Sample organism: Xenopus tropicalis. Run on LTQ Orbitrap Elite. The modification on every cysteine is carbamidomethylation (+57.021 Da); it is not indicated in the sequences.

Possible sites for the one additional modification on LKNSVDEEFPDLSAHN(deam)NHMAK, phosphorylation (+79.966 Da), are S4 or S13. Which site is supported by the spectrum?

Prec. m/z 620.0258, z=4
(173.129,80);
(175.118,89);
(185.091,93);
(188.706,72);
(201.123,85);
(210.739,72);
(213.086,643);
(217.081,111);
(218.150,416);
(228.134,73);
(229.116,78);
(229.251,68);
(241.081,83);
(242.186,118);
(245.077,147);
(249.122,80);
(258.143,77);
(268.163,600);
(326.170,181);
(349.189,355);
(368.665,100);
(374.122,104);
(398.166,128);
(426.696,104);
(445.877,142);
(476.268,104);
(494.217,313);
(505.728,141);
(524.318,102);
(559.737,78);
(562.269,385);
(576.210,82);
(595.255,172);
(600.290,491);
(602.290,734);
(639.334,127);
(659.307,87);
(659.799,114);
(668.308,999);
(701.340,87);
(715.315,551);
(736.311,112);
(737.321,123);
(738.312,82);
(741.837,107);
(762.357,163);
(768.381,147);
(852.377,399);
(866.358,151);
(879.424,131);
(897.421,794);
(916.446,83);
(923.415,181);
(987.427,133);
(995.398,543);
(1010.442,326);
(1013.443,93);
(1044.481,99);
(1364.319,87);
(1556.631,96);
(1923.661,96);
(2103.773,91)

Judged by y10(2+) at 562.269, y12(2+) at 668.308 and b8 at 995.398, the fit is to S4 and not to S13. The modification is assigned to S4: LKNS(ph)VDEEFPDLSAHN(deam)NHMAK.

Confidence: good
Identified fragments:
m/z 185.091: internal-PD-28
m/z 201.123: y2-17
m/z 213.086: internal-PD
m/z 217.081: internal-DE-28
m/z 218.150: y2
m/z 229.116: internal-DL
m/z 242.186: b2
m/z 245.077: internal-DE
m/z 326.170: internal-PDL
m/z 349.189: y3
m/z 374.122: internal-DEE
m/z 426.696: y7(2+)
m/z 445.877: y12(3+)
m/z 505.728: y9(2+)
m/z 524.318: b5-98
m/z 559.737: y19(4+)
m/z 562.269: y10(2+)
m/z 600.290: y5
m/z 639.334: b6-98
m/z 659.307: y12-18(2+)
m/z 659.799: y12-17(2+)
m/z 668.308: y12(2+)
m/z 715.315: y6
m/z 737.321: b6
m/z 738.312: b6 isotope
m/z 741.837: y13(2+)
m/z 768.381: b7-98
m/z 852.377: y7
m/z 866.358: b7
m/z 897.421: b8-98
m/z 923.415: y8
m/z 987.427: b17-18(2+)
m/z 995.398: b8
m/z 1010.442: y9
m/z 1044.481: b9-98